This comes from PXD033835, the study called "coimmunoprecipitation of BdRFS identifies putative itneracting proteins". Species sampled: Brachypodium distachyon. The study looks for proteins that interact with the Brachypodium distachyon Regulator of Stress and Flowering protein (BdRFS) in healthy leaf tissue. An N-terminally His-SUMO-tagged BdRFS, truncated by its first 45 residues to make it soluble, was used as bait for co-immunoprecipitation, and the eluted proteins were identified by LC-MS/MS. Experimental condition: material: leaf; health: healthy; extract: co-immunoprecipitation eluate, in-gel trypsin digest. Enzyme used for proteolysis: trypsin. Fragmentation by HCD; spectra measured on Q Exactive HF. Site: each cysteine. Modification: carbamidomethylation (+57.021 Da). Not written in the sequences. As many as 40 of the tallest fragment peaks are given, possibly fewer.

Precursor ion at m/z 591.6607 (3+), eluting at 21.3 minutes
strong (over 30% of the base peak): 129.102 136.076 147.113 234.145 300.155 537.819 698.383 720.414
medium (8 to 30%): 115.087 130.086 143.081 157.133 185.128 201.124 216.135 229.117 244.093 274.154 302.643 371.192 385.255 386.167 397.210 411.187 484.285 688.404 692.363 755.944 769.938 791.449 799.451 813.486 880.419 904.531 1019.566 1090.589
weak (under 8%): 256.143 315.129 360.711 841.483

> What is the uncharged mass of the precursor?
1771.960 Da, i.e. (m/z − 1.00728) × 3.

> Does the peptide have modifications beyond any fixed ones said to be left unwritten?
Modifications to report: none.

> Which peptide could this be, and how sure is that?
1. AAQDIALADLAPTHPIR, 0.99

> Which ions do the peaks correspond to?
720.41 = y6 | 300.16 = internal-DIA | 791.45 = y7 | 385.26 = y3 | 115.09 = a2 | 143.08 = b2 | 386.17 = b4 | 371.19 = internal-ALAD | 1090.59 = y10 | 904.53 = y8 | 1019.57 = y9 | 397.21 = internal-DLAP | 360.71 = y6++ | 315.13 = internal-AQD

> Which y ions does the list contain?
y3, y6, y7, y8, y9 and y10.

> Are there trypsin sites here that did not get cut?
The peptide contains none.

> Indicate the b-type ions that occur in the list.
b2 and b4.